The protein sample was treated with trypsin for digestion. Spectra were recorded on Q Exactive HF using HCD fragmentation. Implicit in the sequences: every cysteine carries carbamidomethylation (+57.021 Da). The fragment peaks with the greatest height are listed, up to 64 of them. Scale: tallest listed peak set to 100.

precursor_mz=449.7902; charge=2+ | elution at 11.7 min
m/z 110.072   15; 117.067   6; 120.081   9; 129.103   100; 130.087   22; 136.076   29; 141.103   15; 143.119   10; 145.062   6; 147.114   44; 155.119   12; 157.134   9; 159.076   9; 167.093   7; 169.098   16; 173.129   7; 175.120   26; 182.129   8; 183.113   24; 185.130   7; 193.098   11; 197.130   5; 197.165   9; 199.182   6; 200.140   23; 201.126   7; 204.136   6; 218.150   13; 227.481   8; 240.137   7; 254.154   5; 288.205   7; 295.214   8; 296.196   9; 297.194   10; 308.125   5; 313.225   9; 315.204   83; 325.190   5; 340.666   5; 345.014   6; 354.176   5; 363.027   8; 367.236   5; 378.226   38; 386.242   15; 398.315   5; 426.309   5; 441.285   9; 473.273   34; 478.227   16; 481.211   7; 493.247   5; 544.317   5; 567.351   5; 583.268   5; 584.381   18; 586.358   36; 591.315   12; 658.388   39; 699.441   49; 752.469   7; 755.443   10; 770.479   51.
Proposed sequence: KAILSAPAK (confident, 99%)
Modified residues: none
Formula: C41H75N11O11
Matched intensity: 64%
Bonds covered: 8 of 8
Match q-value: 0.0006
Observed mass: 897.566 Da
Order not fixed by the main ion series: none
Assignments:
m/z 110.072   15 ?; 117.067   6 ?; 120.081   9 ?; 129.103   100 y1-H2O; 130.087   22 y1-NH3; 136.076   29 ?; 141.103   15 internal AP-CO; 143.119   10 ?; 145.062   6 ?; 147.114   44 y1; 155.119   12 ?; 157.134   9 internal AI-CO; 159.076   9 internal SA; 167.093   7 ?; 169.098   16 internal AP; 173.129   7 ?; 175.120   26 ?; 182.129   8 b2-H2O; 183.113   24 b2-NH3; 185.130   7 internal AI; 193.098   11 ?; 197.130   5 ?; 197.165   9 ?; 199.182   6 ?; 200.140   23 b2; 201.126   7 y2-NH3; 204.136   6 ?; 218.150   13 y2; 227.481   8 ?; 240.137   7 internal APA; 254.154   5 ?; 288.205   7 ?; 295.214   8 b3-H2O; 296.196   9 b3-NH3; 297.194   10 y3-H2O; 308.125   5 ?; 313.225   9 b3; 315.204   83 y3; 325.190   5 ?; 340.666   5 ?; 345.014   6 ?; 354.176   5 ?; 363.027   8 ?; 367.236   5 ?; 378.226   38 ?; 386.242   15 y4; 398.315   5 a4; 426.309   5 b4; 441.285   9 ?; 473.273   34 y5; 478.227   16 ?; 481.211   7 ?; 493.247   5 ?; 544.317   5 ?; 567.351   5 b6-NH3; 583.268   5 ?; 584.381   18 b6; 586.358   36 y6; 591.315   12 ?; 658.388   39 ?; 699.441   49 y7; 752.469   7 b8; 755.443   10 ?; 770.479   51 y8.